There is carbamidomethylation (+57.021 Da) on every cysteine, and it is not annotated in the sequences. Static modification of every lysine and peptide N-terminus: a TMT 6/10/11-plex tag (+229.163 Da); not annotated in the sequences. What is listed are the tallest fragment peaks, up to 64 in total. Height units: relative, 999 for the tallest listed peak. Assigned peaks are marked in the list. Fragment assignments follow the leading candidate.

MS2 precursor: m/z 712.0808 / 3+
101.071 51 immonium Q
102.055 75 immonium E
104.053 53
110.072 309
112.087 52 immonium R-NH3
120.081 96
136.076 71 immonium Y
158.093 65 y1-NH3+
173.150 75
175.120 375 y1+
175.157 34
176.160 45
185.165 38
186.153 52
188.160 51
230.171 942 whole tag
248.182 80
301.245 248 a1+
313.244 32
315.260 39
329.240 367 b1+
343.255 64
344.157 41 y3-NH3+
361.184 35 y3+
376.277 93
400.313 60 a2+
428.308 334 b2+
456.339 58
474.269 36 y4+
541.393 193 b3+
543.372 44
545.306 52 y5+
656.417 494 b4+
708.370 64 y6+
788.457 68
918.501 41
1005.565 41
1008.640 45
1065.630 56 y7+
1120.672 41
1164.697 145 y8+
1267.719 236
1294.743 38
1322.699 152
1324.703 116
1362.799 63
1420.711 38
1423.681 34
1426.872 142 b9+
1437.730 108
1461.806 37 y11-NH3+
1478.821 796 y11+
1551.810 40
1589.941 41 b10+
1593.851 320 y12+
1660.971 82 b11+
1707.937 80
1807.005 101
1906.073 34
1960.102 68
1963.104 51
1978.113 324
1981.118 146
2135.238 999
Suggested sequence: VVIN(+0.98)GQEVKYALGER - 0.99
Mods: deamidation on N4 | Molecular formula: C90[13C]8H162N22[15N]2O28 | Precursor mass error: +0.3 ppm | Backbone bonds with an ion: 11 of 14 | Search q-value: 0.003 | From protein: Leukotriene A-4 hydrolase (LTA4H, P09960) | Residues: 65-79 | Taxon: Homo sapiens | Observed mass: 2133.221 Da

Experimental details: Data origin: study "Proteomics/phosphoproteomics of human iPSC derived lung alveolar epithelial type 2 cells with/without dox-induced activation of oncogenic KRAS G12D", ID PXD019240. Taxon: Homo sapiens. Conditions of this sample: strain: iPSC line with NKX2-1 GFP and SFTPC tdTomato reporters; material: iPSC-derived alveolar epithelial type 2 cells; genotype: doxycycline-inducible KRAS G12D in AAVS1; extract: whole proteome; tmt mix: doxycycline vs vehicle. Protein cleavage by trypsin. Instrument = Q Exactive HF-X. The software merged each recognised isotope cluster into one peak at charge 1.